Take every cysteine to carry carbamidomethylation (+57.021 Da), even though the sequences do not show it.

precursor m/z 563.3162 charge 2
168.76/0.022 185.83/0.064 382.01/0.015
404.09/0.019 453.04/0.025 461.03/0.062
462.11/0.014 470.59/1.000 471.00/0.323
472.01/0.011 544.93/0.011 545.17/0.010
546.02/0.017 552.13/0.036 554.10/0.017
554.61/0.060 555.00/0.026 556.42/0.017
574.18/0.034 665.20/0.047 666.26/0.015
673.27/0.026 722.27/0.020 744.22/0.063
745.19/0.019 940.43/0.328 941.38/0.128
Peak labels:
y3 +QEK	404.09
y4 +G	461.03
y5 +I	574.18
y6 +V	673.27
y7 +A	744.22
y9 +PV	940.43
y9++	470.59
b2 +GQ	185.83
b4 +PV	382.01
b5 +A	453.04
b6 +V	552.13
b7 +I	665.20
b8 +G	722.27
b2-NH3	168.76
y4 iso1	462.11
b7 iso1	666.26
y7 iso1	745.19
y9 iso1	941.38
Peptide candidates:
1. GQPVAVIGQEK (99%)
Modified residues: none; Formula: C49H84N14O16; Monoisotopic mass: 1124.6190 Da; Observed mass: 1124.618 Da

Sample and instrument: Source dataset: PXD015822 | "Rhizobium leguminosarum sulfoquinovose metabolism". The sample is from Rhizobium cf. leguminosarum. Whole-cell lysates in SDS buffer, acetone precipitation, urea/thiourea resuspension, TCEP reduction, chloroacetamide alkylation, overnight trypsin digestion, C18 StageTip cleanup; label-free DDA on LTQ Orbitrap Elite. Conditions of this sample: material: whole cell lysate; treatment: sulfoquinovose. Digestion enzyme: trypsin. Measured on LTQ Orbitrap Elite (CID). Fragment m/z values are accurate only to about 0.5.